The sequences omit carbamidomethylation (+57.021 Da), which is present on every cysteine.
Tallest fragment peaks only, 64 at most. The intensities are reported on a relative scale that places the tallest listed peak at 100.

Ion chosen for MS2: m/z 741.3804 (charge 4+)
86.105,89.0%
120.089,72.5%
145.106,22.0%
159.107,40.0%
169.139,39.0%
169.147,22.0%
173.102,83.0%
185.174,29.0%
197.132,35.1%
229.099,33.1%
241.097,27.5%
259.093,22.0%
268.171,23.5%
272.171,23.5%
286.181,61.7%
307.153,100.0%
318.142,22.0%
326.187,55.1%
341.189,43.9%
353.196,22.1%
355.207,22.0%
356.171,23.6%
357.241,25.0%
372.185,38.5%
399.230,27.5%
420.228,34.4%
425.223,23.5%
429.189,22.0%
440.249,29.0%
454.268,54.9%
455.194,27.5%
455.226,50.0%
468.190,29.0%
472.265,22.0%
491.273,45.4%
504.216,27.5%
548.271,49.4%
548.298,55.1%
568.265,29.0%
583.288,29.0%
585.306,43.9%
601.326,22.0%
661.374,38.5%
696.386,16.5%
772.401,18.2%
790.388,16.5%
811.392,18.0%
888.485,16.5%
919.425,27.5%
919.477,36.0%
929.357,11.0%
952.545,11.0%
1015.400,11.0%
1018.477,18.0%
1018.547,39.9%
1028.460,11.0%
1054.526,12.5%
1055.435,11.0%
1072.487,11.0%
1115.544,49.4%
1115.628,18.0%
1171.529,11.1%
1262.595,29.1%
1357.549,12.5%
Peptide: TALVSVMWANNETGLIFPVEEIGAICK (prob. 0.60); alternatively something unlisted (prob. 0.40)
Interpreted peaks: 268.171 (b3-H2O), 286.181 (b3), 420.228 (y3), 454.268 (b5-H2O), 491.273 (y4), 661.374 (y6), 772.401 (y7-H2O)

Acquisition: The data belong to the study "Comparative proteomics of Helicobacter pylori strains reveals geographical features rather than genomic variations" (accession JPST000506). Recorded for this sample: organism: Helicobacter pylori. The proteins underwent trypsin digestion.